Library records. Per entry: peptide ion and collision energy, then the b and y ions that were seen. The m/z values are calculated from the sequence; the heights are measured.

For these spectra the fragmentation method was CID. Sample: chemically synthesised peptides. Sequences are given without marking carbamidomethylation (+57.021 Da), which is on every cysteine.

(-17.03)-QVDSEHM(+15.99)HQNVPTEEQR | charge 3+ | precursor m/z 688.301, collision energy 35
303.178 (60) [y2], 380.185 (110) [y6^2], 432.220 (20) [y3], 482.185 (20) [b8^2], 542.209 (20) [b5]
546.214 (70) [b9^2], 550.770 (10) [y9^2], 561.263 (20) [y4], 603.236 (310) [b10^2], 619.300 (20) [y10^2]
652.770 (909) [b11^2], 662.310 (70) [y5], 679.268 (20) [b6], 759.363 (999) [y6], 761.347 (150) [y12^2]
816.341 (20) [b14^2], 826.304 (20) [b7], 858.432 (60) [y7], 880.863 (80) [b15^2], 963.362 (60) [b8]
972.474 (70) [y8], 1304.532 (50) [b11]

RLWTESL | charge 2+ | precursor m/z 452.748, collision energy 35
132.102 (70) [y1], 219.134 (614) [y2], 270.192 (88) [b2], 348.177 (70) [y3], 387.201 (245) [b6^2]
557.319 (140) [b4], 635.304 (70) [y5], 686.362 (999) [b5], 773.394 (719) [b6]

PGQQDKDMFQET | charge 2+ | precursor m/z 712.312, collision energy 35
249.108 (20) [y2], 283.140 (50) [b3], 377.167 (50) [y3], 411.199 (120) [b4], 507.216 (30) [y8^2]
524.235 (80) [y4], 526.226 (330) [b5], 571.245 (60) [y9^2], 588.261 (300) [b10^2], 635.274 (120) [y10^2]
652.782 (999) [b11^2], 654.321 (150) [b6], 655.276 (140) [y5], 663.785 (150) [y11^2], 769.348 (150) [b7]
770.303 (80) [y6], 898.398 (170) [y7], 900.388 (210) [b8], 1013.424 (60) [y8], 1047.456 (320) [b9]
1141.483 (50) [y9], 1175.515 (210) [b10], 1326.563 (10) [y11]

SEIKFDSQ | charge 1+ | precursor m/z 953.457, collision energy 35
330.166 (30) [b3], 458.261 (160) [b4], 496.204 (100) [y4], 605.329 (599) [b5], 624.299 (779) [y5]
720.356 (999) [b6], 737.383 (779) [y6], 807.388 (539) [b7], 866.425 (50) [y7]

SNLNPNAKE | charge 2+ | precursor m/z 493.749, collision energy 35
148.060 (60) [y1], 202.082 (390) [b2], 276.155 (200) [y2], 315.166 (300) [b3], 336.669 (20) [y6^2]
347.193 (90) [y3], 393.211 (100) [y7^2], 420.222 (220) [b8^2], 429.209 (519) [b4], 450.233 (140) [y8^2]
461.235 (130) [y4], 526.262 (30) [b5], 558.288 (999) [y5], 640.305 (80) [b6], 672.331 (669) [y6]
711.342 (170) [b7], 785.415 (460) [y7], 839.437 (410) [b8]

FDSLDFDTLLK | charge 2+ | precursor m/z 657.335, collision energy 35
260.197 (50) [y2], 263.103 (290) [b2], 350.135 (180) [b3], 373.281 (30) [y3], 463.219 (60) [b4]
474.329 (120) [y4], 526.287 (70) [y9^2], 578.246 (160) [b5], 589.356 (220) [y5], 725.314 (40) [b6]
736.424 (430) [y6], 840.341 (50) [b7], 851.451 (999) [y7], 941.389 (10) [b8], 964.535 (210) [y8]
1051.567 (639) [y9], 1054.473 (40) [b9], 1166.594 (60) [y10], 1167.557 (100) [b10]

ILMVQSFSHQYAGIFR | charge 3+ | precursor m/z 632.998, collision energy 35
227.175 (50) [b2], 358.216 (20) [b3], 457.284 (20) [b4], 492.293 (40) [y4], 496.259 (20) [y8^2]
539.775 (20) [y9^2], 563.330 (50) [y5], 585.343 (10) [b5], 586.300 (20) [b10^2], 613.309 (30) [y10^2]
656.825 (80) [y11^2], 667.832 (50) [b11^2], 703.350 (30) [b12^2], 720.855 (160) [y12^2], 770.389 (250) [y13^2]
835.909 (999) [y14^2], 892.451 (90) [y15^2]

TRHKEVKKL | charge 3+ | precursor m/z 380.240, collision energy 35
129.582 (55) [b2^2], 132.102 (111) [y1], 198.111 (111) [b3^2], 244.184 (139) [y4^2], 258.156 (55) [b2]
260.197 (277) [y2], 262.159 (999) [b4^2], 308.705 (277) [y5^2], 326.680 (721) [b5^2], 372.753 (777) [y6^2]
388.292 (55) [y3], 395.215 (277) [b3], 440.262 (721) [b7^2], 441.282 (222) [y7^2], 487.360 (277) [y4]
504.309 (555) [b8^2], 519.333 (28) [y8^2], 523.310 (333) [b4], 616.403 (250) [y5], 652.353 (111) [b5]
744.498 (28) [y6], 751.421 (222) [b6], 879.516 (55) [b7]